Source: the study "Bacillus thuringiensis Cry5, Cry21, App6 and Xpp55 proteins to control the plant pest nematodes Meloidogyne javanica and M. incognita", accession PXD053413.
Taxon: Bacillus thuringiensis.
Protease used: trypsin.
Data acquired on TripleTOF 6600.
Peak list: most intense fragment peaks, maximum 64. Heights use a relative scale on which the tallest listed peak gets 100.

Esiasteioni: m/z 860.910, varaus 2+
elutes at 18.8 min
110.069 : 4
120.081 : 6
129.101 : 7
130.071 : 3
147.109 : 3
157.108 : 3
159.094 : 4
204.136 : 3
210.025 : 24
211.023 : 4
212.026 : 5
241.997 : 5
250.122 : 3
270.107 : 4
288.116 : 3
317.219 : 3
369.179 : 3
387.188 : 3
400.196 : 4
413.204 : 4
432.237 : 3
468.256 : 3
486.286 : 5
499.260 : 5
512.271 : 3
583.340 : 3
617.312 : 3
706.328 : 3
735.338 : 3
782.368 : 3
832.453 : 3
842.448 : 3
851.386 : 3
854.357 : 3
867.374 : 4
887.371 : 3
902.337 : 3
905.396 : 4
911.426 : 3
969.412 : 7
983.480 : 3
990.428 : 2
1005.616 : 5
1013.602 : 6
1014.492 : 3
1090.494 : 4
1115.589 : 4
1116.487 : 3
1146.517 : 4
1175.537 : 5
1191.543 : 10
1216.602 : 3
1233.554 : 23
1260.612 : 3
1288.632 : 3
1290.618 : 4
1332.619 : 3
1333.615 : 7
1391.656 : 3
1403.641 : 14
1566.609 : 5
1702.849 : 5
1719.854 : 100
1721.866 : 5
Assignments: {"1090.494": "y9", "1191.543": "y10 +T", "1290.618": "y11 +V", "1391.656": "y12 +T", "990.428": "b9", "129.101": "y1-H2O", "413.204": "b4-H2O", "512.271": "b5-H2O"}
Proposed peptide: VETTVTDEDVENELK
Chance of being right: 90%
Close rivals: nothing close
Mods: none
Molecular formula: C71H117N17O32
Calculated monoisotopic mass: 1719.8051 Da
Explained intensity: 9%
Backbone bonds with an ion: 5 of 14
Protein match: Trigger factor (tig, Q6HD53)
Protein positions: 129-143
Residues whose order the peaks leave open: V1-T3, D7-D9, V10-K15